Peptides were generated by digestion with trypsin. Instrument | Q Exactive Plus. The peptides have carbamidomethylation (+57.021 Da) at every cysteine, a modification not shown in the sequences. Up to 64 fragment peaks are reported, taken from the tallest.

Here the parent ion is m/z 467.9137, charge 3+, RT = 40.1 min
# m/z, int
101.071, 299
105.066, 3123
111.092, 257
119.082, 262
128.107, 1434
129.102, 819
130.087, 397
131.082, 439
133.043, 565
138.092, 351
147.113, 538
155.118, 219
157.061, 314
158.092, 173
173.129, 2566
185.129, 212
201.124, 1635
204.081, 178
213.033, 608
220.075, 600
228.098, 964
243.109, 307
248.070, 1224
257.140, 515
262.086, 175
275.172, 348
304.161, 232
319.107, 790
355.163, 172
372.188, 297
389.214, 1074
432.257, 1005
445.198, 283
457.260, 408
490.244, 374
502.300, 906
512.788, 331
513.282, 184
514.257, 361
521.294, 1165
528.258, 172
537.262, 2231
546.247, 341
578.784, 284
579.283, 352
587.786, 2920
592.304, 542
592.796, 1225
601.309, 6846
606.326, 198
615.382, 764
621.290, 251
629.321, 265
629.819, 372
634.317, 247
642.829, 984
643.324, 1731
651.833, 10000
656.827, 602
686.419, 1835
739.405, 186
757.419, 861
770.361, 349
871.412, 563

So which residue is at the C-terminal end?
That is lysine (K).

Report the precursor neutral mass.
1400.719 Da, i.e. (m/z − 1.00728) × 3.

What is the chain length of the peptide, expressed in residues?
Residue count: 11.

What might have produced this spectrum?
  VTCQRPIDREK, near certain

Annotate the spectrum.
147.113 is y1, 432.257 is y3, 757.419 is y6, 457.260 is y7++, 521.294 is y8++, 601.309 is y9++, 651.833 is y10++, 201.124 is b2, 129.102 is y1-H2O, 130.087 is y1-NH3, 739.405 is y6-H2O, 592.304 is y9-H2O++, 592.796 is y9-NH3++, 642.829 is y10-H2O++, 643.324 is y10-NH3++, 173.129 is a2, 262.086 is int TC, 445.198 is int CQR, 546.247 is int TCQR, 101.071 is imm Q, 133.043 is imm C(cam)

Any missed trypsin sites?
No cut occurred after R9, so the count is 1.

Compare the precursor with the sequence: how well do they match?
The m/z calculates to 467.9138, so the error is -0.1 ppm.

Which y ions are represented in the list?
y1, y3, y6, y7, y8, y9 and y10.